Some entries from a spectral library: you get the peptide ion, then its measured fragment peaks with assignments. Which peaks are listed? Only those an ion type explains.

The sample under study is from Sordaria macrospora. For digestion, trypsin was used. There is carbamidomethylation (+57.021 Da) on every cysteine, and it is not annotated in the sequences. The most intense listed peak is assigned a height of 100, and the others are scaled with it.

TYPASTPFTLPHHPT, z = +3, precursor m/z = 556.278
120.078 20 imm F
136.075 27 imm Y
141.102 15 internal PA-CO
169.097 16 internal PA
187.144 6 internal TL-CO
215.140 3 internal TL
217.117 16 y2
235.119 21 internal PH
237.123 100 a2
245.128 2 internal PF
256.129 7 internal PAS
265.118 10 b2
275.126 2 internal HH
294.645 2 y5++
328.165 2 internal TPF-H2O
336.165 5 y3-H2O
346.177 4 internal TPF
354.177 11 y3
357.175 8 internal PAST
372.179 24 internal PHH
491.233 2 y4
588.289 46 y5
701.371 3 y6
701.863 2 y13++
802.426 13 y7
1046.536 38 y9
1234.612 2 y11
Conf.: near certain, 99%

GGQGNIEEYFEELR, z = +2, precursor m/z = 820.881
115.049 4 b2
172.071 2 internal GN
175.119 8 y1
186.087 4 internal GQ
243.109 6 b3
282.119 2 b4-H2O
283.104 3 b4-NH3
285.156 2 internal GNI
288.202 11 y2
300.130 6 b4
397.146 13 b5-NH3
414.175 2 b5
417.245 7 y3
509.244 1 b6-H2O
510.231 11 b6-NH3
527.258 4 b6
546.286 8 y4
638.290 1 b7-H2O
693.356 15 y5
811.869 3 parent-H2O++
856.423 30 y6
967.446 4 y7-H2O
985.462 37 y7
1096.495 11 y8-H2O
1114.505 100 y8
1227.591 28 y9
1341.636 11 y10
1398.653 28 y11
Conf.: near certain, 99%